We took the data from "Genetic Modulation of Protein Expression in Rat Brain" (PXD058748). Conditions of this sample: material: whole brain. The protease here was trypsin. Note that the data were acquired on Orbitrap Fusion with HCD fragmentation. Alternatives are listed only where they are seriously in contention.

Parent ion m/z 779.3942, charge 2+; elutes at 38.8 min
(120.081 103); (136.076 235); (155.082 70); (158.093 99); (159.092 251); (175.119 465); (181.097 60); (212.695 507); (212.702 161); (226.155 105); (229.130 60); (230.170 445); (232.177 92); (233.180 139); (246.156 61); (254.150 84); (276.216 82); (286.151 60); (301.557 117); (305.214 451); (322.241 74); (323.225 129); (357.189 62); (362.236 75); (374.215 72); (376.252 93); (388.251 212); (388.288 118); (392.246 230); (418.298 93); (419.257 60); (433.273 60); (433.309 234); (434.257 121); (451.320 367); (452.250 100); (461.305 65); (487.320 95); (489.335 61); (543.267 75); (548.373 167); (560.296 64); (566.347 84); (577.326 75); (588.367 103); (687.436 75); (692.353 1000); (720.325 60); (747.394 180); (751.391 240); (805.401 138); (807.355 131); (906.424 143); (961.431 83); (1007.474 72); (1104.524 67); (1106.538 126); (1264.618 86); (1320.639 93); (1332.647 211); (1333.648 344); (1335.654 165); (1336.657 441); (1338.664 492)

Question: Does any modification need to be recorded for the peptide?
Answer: Modified: yes (a TMTpro tag on the N-terminus, oxidation on M1 and carbamidomethylation on C6).

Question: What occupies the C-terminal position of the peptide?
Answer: Arginine [R].

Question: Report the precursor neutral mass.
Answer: 1556.774 Da. Working: subtract the proton mass 1.00728 from the m/z, then multiply by 2.

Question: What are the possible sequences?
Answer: [+304.2071]-M[+15.9949]VTVSC[+57.0215]WAGAR (confident, 99%)

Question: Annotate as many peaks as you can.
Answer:
158.093  y(1)-NH3
159.092  W immonium
175.119  y(1)
229.130  y(2)-NH3
246.156  y(2)
286.151  y(3)-NH3
305.214  whole tag
357.189  y(4)-NH3
374.215  y(4)
452.250  b(1)
487.320  b(2)-CH4SO
543.267  y(5)-NH3
560.296  y(5)
588.367  b(3)-CH4SO
687.436  b(4)-CH4SO
720.325  y(6)
747.394  parent-CH4SO²⁺
807.355  y(7)
906.424  y(8)
1007.474  y(9)
1106.538  y(10)

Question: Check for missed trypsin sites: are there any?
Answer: There are none.

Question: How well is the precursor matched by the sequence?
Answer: The theoretical value, m/z 779.3955, yields a relative error of -1.6 ppm.

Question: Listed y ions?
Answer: y1, y2, y4, y5, y6, y7, y8, y9 and y10.